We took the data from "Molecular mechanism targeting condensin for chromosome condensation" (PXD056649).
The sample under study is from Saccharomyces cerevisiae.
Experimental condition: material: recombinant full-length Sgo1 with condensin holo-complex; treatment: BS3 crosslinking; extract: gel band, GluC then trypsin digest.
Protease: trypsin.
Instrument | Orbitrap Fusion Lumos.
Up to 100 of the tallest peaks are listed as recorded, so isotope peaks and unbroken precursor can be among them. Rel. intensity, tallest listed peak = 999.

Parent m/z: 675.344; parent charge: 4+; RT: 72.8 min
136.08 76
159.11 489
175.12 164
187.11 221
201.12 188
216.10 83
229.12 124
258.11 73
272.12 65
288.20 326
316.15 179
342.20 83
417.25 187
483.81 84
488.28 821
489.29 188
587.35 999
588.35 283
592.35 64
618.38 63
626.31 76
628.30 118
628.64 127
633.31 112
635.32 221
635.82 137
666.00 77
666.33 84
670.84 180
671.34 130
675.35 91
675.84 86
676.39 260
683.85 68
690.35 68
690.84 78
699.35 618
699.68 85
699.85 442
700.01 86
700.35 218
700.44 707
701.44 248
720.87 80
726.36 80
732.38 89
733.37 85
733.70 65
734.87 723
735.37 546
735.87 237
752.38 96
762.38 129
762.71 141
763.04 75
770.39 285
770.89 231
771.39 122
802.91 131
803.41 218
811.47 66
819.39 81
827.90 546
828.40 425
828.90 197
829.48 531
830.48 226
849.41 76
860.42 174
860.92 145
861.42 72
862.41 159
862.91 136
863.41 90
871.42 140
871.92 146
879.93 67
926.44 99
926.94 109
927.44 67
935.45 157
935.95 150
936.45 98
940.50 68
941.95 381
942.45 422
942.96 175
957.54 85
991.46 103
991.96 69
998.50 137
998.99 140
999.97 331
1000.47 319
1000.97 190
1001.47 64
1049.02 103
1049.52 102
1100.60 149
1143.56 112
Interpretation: DLLLHHHTSTNAGAADSQELVAEIR (high)
Elemental formula: C114H184N36O40 | Matched intensity: 70% | Bond coverage: 17 of 24 | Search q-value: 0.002 | Source protein: Acetolactate synthase small subunit, mitochondrial (ILV6, P25605) | Specificity: one end was not made by the enzyme | Residues the ladder does not order: D1-L2, L4-H5, H6-N11
Peak annotations: 175.12 y1, 288.20 y2, 417.25 y3, 488.28 y4, 587.35 y5, 700.44 y6, 829.48 y7, 957.54 y8, 229.12 b2, 342.20 b3, 592.35 b5, 635.32 b11 2+, 670.84 b12 2+, 699.35 b13 2+, 734.87 b14 2+, 770.39 b15 2+, 827.90 b16 2+, 871.42 b17 2+, 935.45 b18 2+, 999.97 b19 2+, 811.47 y7-H2O, 626.31 b11-H2O 2+, 690.35 b13-H2O 2+, 690.84 b13-NH3 2+, 726.36 b14-NH3 2+, 819.39 b16-NH3 2+, 862.41 b17-H2O 2+, 926.44 b18-H2O 2+, 991.46 b19-NH3 2+, 201.12 a2, 216.10 int(TN), 258.11 int(QE), 489.29 y4 13C, 588.35 y5 13C, 635.82 b11 2+ 13C, 671.34 b12 2+ 13C, 699.85 b13 2+ 13C, 700.35 b13 2+ 13C2, 701.44 y6 13C, 735.37 b14 2+ 13C, 735.87 b14 2+ 13C2, 770.89 b15 2+ 13C, 771.39 b15 2+ 13C2, 828.40 b16 2+ 13C, 828.90 b16 2+ 13C2, 830.48 y7 13C, 862.91 b17-H2O 2+ 13C, 863.41 b17-H2O 2+ 13C2, 871.92 b17 2+ 13C, 926.94 b18-H2O 2+ 13C, 927.44 b18-H2O 2+ 13C2, 935.95 b18 2+ 13C, 936.45 b18 2+ 13C2, 991.96 b19-NH3 2+ 13C, 1000.47 b19 2+ 13C, 1000.97 b19 2+ 13C2, 1001.47 b19 2+ 13C3